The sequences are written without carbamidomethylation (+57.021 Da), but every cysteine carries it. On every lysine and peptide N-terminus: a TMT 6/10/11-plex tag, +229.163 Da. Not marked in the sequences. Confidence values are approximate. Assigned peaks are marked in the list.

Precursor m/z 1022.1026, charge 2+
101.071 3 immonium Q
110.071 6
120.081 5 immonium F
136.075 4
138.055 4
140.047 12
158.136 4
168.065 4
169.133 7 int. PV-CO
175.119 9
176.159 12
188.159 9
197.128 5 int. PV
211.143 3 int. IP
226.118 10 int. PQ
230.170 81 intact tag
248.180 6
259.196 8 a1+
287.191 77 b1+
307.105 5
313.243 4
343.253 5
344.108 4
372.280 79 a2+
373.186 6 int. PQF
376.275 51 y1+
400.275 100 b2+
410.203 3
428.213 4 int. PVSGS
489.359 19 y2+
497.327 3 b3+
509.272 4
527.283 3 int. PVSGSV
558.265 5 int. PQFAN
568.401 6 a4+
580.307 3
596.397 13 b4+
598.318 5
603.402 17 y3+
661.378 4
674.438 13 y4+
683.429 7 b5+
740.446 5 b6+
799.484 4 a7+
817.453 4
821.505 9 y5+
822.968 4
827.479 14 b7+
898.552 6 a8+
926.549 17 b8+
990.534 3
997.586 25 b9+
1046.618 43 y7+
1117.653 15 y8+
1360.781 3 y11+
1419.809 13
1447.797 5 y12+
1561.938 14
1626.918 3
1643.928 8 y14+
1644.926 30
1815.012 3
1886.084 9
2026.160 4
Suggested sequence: GIPVSGSVAPQFANIK - confident, 99%
PTMs: only the fixed ones | Molecular formula: C88[13C]8H157N21[15N]2O25 | Mass error: -1.2 ppm | From protein: Uncharacterized protein (NEMVEDRAFT_v1g207973, A7S7G4) | Protein positions: 987-1002 | Taxon: Nematostella vectensis | Measured neutral mass: 2042.191 Da | Cleavage: one end was not made by the enzyme | Order taken from the database: P10-Q11

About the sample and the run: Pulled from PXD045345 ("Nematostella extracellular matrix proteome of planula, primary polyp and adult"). The sample derives from Nematostella vectensis. The study defines the extracellular matrix proteome (matrisome) of the sea anemone Nematostella vectensis and how it changes across life stages. Decellularized mesoglea from planula larvae (3 dpf), primary polyps (10 dpf) and adults was analysed in biological triplicates by TMT9plex quantitative proteomics with high pH fractionation. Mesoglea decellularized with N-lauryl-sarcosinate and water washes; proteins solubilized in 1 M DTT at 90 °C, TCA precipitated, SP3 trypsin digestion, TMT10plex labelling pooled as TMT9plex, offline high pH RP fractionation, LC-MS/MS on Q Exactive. Sample details: material: decellularized mesoglea (extracellular matrix). Cleaved with trypsin. The measurements were made on Q Exactive.